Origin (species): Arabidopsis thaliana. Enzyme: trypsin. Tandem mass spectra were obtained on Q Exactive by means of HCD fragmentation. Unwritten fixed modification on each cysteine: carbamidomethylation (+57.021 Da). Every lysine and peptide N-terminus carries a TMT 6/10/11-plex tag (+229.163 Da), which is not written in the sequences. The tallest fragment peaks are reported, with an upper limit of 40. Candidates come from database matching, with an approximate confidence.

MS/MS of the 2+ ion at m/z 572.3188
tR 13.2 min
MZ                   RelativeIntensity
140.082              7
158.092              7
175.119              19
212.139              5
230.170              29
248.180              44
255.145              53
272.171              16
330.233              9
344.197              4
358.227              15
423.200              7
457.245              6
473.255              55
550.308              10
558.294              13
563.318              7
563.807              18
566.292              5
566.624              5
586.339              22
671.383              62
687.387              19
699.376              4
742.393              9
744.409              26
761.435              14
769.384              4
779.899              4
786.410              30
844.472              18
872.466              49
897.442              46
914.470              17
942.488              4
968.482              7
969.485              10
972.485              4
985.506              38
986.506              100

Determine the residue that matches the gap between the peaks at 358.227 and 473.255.
A gap of 115.028 fits aspartate (D), residue mass 115.027.

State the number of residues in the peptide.
It has 8 residues.

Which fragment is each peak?
- 158.092: y1-NH3
- 175.119: y1
- 230.170: intact tag
- 255.145: y2-NH3
- 272.171: y2
- 330.233: a1
- 358.227: b1
- 473.255: b2
- 558.294: y5
- 563.318: prec-H2O 2+
- 563.807: prec-NH3 2+
- 586.339: b3
- 671.383: y6
- 687.387: b4
- 744.409: b5
- 769.384: y7-NH3
- 786.410: y7
- 844.472: a6
- 872.466: b6

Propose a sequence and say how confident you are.
QDITGQPR
Est. probability: 0.99

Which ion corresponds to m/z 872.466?
The peak at m/z 872.466 is b6: the first 6 residues (QDITGQ), charge 1+.